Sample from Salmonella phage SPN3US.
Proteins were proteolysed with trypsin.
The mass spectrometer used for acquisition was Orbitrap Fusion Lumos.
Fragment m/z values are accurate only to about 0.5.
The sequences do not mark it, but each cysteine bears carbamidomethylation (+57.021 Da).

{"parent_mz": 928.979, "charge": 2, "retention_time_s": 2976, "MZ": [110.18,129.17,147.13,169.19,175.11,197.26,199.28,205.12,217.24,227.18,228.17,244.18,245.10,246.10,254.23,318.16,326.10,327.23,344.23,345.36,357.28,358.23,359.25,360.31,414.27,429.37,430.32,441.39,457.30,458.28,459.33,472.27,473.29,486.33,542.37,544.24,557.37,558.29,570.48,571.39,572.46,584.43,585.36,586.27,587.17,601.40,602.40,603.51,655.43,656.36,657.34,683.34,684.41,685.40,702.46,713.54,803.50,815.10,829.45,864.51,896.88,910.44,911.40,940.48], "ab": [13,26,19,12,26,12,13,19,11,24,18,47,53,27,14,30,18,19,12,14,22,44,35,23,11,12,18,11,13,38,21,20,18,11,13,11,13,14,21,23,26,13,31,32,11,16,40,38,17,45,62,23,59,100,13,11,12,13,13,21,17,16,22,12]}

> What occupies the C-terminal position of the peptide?
Lysine, symbol K.

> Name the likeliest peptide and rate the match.
GM[Oxidation]LLTGTNIHESQQALK - 90%

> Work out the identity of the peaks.
| m/z | ion |
|---|---|
| 147.13 | y1 |
| 803.50 | y7 |
| 940.48 | y8 |
| 584.43 | y10(2+) |
| 205.12 | b2 |
| 318.16 | b3 |
| 129.17 | y1-18 |
| 571.39 | b6-18 |
| 110.18 | immonium H |

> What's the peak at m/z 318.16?
The m/z 318.16 peak is b3, meaning the first 3 residues (GML), charge 1+.

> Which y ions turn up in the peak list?
y1, y7, y8 and y10.